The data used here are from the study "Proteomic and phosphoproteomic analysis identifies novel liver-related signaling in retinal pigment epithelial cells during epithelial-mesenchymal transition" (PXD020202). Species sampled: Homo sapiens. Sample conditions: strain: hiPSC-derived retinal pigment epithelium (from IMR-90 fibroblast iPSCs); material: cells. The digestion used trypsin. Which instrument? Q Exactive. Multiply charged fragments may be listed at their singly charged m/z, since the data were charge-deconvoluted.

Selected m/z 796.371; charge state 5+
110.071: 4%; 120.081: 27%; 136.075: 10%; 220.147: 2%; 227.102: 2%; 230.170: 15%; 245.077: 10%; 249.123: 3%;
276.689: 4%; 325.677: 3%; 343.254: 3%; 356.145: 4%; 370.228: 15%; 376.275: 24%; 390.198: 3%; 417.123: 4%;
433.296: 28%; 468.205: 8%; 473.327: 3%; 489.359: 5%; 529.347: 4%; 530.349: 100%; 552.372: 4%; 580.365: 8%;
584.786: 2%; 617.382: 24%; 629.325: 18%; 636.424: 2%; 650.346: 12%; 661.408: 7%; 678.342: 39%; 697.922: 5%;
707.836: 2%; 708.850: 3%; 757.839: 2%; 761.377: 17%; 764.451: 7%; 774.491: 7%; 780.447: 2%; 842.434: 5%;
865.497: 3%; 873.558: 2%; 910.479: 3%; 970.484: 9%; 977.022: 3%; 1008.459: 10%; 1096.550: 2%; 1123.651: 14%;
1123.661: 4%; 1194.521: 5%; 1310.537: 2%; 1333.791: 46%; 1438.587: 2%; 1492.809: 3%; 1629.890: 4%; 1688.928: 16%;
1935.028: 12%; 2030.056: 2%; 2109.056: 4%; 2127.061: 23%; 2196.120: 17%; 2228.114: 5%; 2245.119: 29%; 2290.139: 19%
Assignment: [+229.1629]-AS[+79.9663]PITNDGEDEFVPS[+79.9663]DGLDK[+229.1629]DEYTFSPGK[+229.1629]
Certainty: 0.98
Chemical formula: C160[13C]12H262N35[15N]3O65P2
Calculated mass: 3976.8153 Da
Intensity explained: 58%
Bonds covered: 13 of 28
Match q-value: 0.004
Protein: DNA topoisomerase 2-beta (TOP2B, Q02880)
Species: Homo sapiens
Measured neutral mass: 3976.819 Da
Order not shown by the fragments: A1-S2, P3-I4, T5-D7, G8-E9, D10-E11, F12-S15, D16-D19, K20-Y23
Ions assigned:
376.275,y1
433.296,y2
530.349,y3
617.382,y4
764.451,y5
865.497,y6
1629.890,y10
2030.056,y14
468.205,b2
678.342,b4
1008.459,b7
1194.521,b9
1438.587,b11
2196.120,y16-H3PO4
370.228,b2-H3PO4
580.365,b4-H3PO4
761.377,b5-H2O
910.479,b7-H3PO4
1096.550,b9-H3PO4
650.346,a4
245.077,int(ED)
249.123,int(TF)
417.123,int(DGED)
120.081,imm. F
136.075,imm. Y
230.170,tag ion